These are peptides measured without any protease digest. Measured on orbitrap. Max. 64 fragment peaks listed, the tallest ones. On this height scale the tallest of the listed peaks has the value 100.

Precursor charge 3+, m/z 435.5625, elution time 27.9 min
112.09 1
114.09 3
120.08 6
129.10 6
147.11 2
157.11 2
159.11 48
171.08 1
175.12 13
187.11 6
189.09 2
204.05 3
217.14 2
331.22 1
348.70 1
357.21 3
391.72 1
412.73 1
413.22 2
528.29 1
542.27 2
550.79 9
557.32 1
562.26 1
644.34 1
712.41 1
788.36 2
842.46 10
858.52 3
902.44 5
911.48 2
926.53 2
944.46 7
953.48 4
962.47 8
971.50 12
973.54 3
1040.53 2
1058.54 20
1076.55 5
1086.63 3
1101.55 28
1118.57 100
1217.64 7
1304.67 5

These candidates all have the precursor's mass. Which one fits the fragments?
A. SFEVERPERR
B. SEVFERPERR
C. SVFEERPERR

Answer: C
Ion types: b and y; matched: 6 for A, 6 for B and 9 for C.

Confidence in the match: 0.99
Ion assignments:
mz,ion
112.09,immonium R-NH3
120.08,immonium F
157.11,y1-H2O
159.11,a2
175.12,y1
187.11,b2
331.22,y2
348.70,y5-NH3 2+
357.21,y5 2+
412.73,y6-H2O 2+
413.22,y6-NH3 2+
550.79,y8-H2O 2+
557.32,y4
562.26,int FEER
842.46,y6
971.50,y7
1101.55,y8-NH3
1118.57,y8
1217.64,y9
1304.67,precursor